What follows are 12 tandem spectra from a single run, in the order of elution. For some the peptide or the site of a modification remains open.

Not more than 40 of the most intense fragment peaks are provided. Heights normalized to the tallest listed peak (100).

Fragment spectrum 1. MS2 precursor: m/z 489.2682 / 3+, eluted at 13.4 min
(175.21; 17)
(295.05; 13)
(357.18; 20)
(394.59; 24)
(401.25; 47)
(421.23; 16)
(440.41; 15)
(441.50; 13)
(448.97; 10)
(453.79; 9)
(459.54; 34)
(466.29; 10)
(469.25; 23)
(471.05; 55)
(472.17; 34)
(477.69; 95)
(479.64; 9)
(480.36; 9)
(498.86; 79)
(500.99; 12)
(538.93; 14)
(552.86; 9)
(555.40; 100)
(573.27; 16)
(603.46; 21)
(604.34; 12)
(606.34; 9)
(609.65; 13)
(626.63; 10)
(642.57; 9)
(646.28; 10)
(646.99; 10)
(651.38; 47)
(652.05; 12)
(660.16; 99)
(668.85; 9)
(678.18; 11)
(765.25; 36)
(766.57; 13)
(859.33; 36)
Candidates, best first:
1. RASGSNQSAHLPLK: 0.99
Formula: C61H104N22O20
Bond coverage: 7 of 13
Ions assigned: y3 357.18, b8²⁺ 394.59, b9-H2O²⁺ 421.23, b10²⁺ 498.86, y10-H2O²⁺ 538.93, b11²⁺ 555.40, b6 573.27, b13-H2O²⁺ 651.38, b13²⁺ 660.16, y6 678.18, y7 765.25, b9 859.33

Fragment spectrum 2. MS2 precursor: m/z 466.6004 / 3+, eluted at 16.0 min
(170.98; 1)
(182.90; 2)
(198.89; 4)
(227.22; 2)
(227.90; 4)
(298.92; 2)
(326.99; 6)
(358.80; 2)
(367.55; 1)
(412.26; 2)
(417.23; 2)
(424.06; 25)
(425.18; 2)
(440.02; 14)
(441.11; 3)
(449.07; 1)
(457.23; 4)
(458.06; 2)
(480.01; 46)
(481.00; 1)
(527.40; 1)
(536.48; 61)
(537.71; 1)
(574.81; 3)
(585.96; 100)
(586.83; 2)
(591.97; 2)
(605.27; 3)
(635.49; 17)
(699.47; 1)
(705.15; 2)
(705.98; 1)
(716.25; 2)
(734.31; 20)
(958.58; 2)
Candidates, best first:
1. GAVVLPNGTGKTQR: 0.90
Formula: C59H104N20O19
Bond coverage: 4 of 13
Ions assigned: b3 227.90, b4 326.99, y12³⁺ 424.06, b5 440.02, b5 M+1 441.11, y9²⁺ 480.01, y10²⁺ 536.48, y11²⁺ 585.96, y12²⁺ 635.49

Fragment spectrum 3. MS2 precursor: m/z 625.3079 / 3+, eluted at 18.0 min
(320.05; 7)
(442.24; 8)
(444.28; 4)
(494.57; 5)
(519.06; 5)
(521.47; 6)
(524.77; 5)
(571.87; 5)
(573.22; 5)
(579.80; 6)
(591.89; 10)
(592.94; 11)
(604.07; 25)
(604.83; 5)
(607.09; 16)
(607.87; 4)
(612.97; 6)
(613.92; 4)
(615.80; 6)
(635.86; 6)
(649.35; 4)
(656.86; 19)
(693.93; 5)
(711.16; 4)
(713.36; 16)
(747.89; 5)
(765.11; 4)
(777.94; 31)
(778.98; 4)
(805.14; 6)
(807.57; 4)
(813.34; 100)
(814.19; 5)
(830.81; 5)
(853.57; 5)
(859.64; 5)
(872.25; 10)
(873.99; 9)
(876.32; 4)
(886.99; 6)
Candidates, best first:
1. TM[Oxidation]AELSDVEKNQISHR: 0.90
Formula: C76H128N24O29S
Bond coverage: 7 of 15
Ions assigned: b3 320.05, y7²⁺ 442.24, y15³⁺ 591.89, b6 649.35, y11²⁺ 656.86, y12²⁺ 713.36, y13²⁺ 777.94, y14²⁺ 813.34, y15²⁺ 886.99

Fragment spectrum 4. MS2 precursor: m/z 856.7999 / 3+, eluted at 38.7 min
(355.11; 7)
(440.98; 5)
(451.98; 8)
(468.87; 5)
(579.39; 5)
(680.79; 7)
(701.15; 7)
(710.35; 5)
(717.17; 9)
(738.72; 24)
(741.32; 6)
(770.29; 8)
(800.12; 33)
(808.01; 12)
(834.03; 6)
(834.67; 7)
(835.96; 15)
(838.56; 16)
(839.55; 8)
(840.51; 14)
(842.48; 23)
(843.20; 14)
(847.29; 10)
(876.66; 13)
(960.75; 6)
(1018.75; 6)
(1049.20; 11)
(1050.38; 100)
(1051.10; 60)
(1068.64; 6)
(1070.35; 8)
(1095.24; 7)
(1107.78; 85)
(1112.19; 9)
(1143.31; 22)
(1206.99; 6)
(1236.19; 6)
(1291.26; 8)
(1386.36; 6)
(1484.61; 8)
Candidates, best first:
1. GLIANPNC[Carbamidomethyl]STIQM[Oxidation]VVALQPIREK: 0.90
Formula: C110H190N32O34S2
Bond coverage: 8 of 22
Ions assigned: b4 355.11, y19³⁺ 738.72, y6 770.29, y21³⁺ 800.12, b15²⁺ 808.01, b16-H2O²⁺ 834.67, b8 840.51, b16²⁺ 843.20, y18²⁺ 1050.38, y19²⁺ 1107.78, y20²⁺ 1143.31

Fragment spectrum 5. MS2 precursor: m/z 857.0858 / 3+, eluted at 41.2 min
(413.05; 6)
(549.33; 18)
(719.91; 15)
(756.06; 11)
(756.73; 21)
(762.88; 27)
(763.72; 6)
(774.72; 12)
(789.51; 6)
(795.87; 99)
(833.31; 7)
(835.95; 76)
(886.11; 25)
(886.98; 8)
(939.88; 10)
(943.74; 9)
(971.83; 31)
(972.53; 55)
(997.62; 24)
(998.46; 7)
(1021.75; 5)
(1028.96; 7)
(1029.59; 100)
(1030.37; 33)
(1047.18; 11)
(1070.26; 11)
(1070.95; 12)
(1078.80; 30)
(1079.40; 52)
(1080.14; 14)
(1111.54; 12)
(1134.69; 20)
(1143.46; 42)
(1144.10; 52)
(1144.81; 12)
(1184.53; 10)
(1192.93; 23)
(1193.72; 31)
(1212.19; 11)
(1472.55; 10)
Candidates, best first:
1. ALVEVDGDMEKAVDYLRENGM[Oxidation]AK: 0.85
2. anything else: 0.15
Formula: C108H177N29O39S2
Bond coverage: 11 of 22
Ions assigned: b4 413.05, y9²⁺ 549.33, y19³⁺ 719.91, y13²⁺ 756.06, y20³⁺ 762.88, y21³⁺ 795.87, y22³⁺ 833.31, y15²⁺ 886.11, y16²⁺ 943.74, y17²⁺ 971.83, y18²⁺ 1029.59, y19-H2O²⁺ 1070.26, y19²⁺ 1079.40, y20-H2O²⁺ 1134.69, y20²⁺ 1143.46, y21-NH3²⁺ or y21-H2O²⁺ 1184.53, y21²⁺ 1192.93, b22²⁺ 1212.19, b14 1472.55

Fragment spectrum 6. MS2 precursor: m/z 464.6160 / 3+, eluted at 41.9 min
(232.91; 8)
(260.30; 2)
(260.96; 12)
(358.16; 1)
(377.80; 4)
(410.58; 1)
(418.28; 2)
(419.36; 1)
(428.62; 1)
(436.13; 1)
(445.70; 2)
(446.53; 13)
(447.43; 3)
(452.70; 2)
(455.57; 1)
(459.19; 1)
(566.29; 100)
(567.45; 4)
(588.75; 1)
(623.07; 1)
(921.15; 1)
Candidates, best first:
1. FLPLYGLALKEK: 0.90
Formula: C69H110N14O16
Bond coverage: 1 of 11
Ions assigned: a2 232.91, b2 260.96, y10³⁺ 377.80, y10²⁺ 566.29

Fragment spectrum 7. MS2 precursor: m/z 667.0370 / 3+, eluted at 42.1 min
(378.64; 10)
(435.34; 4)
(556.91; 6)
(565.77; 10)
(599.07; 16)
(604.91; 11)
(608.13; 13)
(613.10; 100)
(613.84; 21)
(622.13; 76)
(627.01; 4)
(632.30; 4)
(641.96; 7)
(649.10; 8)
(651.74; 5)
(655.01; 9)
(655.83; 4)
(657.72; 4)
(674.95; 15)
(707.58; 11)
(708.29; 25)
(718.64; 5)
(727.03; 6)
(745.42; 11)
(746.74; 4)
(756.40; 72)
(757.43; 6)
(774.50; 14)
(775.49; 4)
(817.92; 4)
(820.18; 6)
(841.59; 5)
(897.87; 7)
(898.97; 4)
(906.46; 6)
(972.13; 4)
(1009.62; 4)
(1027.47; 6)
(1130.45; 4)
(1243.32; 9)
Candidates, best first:
1. TRIM[Oxidation]NINLGTLPIGQWR: 0.90
Formula: C88H147N27O24S
Bond coverage: 6 of 16
Ions assigned: y6²⁺ 378.64, y7²⁺ 435.34, b10-H2O²⁺ 556.91, b10²⁺ 565.77, b11-H2O²⁺ 613.10, b11²⁺ 622.13, b5 632.30, b6 745.42, y6 756.40, y6 M+1 757.43, b15²⁺ 820.18, y9 1027.47, b10 1130.45

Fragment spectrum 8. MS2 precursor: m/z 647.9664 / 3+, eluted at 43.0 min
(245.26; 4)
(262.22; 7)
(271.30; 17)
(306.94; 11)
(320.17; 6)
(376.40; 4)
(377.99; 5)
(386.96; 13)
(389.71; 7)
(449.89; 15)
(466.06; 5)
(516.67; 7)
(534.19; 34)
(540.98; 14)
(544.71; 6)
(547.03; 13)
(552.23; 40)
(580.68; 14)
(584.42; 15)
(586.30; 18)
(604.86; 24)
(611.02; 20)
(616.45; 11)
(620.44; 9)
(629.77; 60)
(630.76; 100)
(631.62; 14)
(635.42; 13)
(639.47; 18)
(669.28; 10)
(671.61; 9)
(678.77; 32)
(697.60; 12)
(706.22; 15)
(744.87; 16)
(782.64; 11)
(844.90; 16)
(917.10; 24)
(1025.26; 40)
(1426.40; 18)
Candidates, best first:
1. DM[Oxidation]QMIFQDPYASLNPR: 0.45
2. DMQM[Oxidation]IFQDPYASLNPR: 0.45
Ions assigned (top candidate): y6-H2O²⁺ 320.17, y9²⁺ 516.67, y10²⁺ 580.68, y5 586.30, b5 635.42, b11²⁺ 678.77, b8 1025.26

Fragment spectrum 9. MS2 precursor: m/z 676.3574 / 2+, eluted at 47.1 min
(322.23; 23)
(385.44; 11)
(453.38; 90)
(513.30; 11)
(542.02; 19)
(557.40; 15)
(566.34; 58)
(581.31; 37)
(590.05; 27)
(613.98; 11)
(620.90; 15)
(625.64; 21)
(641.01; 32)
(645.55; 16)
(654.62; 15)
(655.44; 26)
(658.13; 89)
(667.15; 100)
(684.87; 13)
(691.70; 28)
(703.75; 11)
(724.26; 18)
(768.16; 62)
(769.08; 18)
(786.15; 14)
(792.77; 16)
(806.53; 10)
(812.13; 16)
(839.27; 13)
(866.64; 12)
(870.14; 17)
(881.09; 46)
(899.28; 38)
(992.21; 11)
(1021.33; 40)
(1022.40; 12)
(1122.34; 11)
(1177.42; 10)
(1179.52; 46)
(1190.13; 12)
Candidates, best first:
1. TAGTNDLLIMFR: 0.99
Formula: C59H98N16O18S
Bond coverage: 6 of 11
Ions assigned: y2 322.23, y3 453.38, y4 566.34, b7-H2O 655.44, prec-H2O²⁺ 667.15, b9 899.28, y8 1021.33, y8 M+1 1022.40, b11 1177.42, y10 1179.52

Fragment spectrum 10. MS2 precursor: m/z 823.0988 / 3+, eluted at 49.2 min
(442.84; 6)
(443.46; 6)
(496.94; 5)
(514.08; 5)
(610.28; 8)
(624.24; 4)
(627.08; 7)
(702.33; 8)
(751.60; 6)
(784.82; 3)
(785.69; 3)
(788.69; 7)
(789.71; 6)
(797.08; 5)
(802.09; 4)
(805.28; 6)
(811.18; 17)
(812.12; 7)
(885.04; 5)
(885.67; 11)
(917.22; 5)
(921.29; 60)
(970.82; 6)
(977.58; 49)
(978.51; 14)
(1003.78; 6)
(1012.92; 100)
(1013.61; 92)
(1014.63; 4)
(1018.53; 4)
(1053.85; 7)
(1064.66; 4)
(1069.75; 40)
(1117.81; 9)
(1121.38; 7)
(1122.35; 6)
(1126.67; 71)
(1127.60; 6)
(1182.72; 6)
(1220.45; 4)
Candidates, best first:
1. NTNIAIADIAHLVGFQSPSHFSK: 0.99
Formula: C111H171N31O33
Bond coverage: 9 of 22
Ions assigned: b5 514.08, b6-NH3 610.28, b12²⁺ 624.24, y16²⁺ 885.67, y8 917.22, y17²⁺ 921.29, y18²⁺ 977.58, y19²⁺ 1012.92, y20²⁺ 1069.75, b21²⁺ or y21-H2O²⁺ 1117.81, y10 1121.38, y10 M+1 1122.35, y21²⁺ 1126.67, y11 1220.45

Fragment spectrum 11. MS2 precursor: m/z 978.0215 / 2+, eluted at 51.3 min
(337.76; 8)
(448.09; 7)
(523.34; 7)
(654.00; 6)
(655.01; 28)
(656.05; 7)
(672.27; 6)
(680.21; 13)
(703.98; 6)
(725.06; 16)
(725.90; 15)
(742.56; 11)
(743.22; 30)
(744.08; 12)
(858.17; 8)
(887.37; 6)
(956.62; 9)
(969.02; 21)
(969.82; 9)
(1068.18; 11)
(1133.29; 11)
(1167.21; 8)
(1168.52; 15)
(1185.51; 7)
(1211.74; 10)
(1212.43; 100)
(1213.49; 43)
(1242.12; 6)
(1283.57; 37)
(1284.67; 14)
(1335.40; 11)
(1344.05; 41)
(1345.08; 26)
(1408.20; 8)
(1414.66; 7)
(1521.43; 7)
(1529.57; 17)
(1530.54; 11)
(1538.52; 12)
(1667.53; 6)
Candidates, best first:
1. QILADMAPLDLEDIEIR: 0.90
Formula: C85H143N21O29S
Bond coverage: 7 of 16
Ions assigned: b5-H2O 523.34, b6-H2O 654.00, b6-NH3 655.01, b6-NH3 M+1 656.05, b6 672.27, b7-H2O 725.06, b7 743.22, b7 M+1 744.08, y7 887.37, prec-H2O²⁺ 969.02, b10 1068.18, y10 1212.43, y10 M+1 1213.49, y11 1283.57, y11 M+1 1284.67, y12 1414.66, b14-NH3 1521.43, y13 1529.57, y13 M+1 1530.54, b14 1538.52, b15 1667.53

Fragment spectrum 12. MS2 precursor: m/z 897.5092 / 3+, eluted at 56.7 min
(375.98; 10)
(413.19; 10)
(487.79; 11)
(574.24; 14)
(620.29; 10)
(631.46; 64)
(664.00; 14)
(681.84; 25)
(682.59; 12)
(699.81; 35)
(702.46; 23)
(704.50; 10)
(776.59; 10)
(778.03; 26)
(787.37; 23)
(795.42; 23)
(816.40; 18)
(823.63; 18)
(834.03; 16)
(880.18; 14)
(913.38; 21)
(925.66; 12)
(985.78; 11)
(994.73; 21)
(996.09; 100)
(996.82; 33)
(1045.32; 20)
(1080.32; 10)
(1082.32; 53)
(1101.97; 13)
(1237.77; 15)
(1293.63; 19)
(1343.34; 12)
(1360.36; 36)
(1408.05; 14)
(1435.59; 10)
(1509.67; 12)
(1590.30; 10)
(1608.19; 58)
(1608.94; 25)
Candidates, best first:
1. TTTIALVPQVVDAVSIPVIAAGGIGDGR: 0.90
Formula: C119H204N32O38
Bond coverage: 9 of 27
Ions assigned: y6 574.24, y7 631.46, y15-H2O²⁺ or b7-H2O 682.59, y8 702.46, y18²⁺ 834.03, b9 925.66, y11 985.78, y21²⁺ 996.09, y12 1082.32, y23²⁺ 1101.97, b16 1608.94

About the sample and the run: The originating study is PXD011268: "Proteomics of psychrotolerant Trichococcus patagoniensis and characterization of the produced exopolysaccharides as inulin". The sample was obtained from Trichococcus patagoniensis. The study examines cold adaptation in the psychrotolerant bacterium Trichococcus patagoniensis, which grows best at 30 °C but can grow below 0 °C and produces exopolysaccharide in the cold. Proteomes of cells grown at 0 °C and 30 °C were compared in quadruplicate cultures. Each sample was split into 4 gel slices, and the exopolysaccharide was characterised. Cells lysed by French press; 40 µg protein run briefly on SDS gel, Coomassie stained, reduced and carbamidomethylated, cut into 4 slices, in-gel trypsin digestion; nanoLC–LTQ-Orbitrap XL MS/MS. Sample details: strain: DSM 18806T; material: cells; treatment: growth at 30 °C; extract: French press lysate, in-gel tryptic digest; fraction: gel slice c. Protein digestion was performed with trypsin. Fragmented by CID. Fragments were measured at unit resolution, so match them within 0.5 m/z.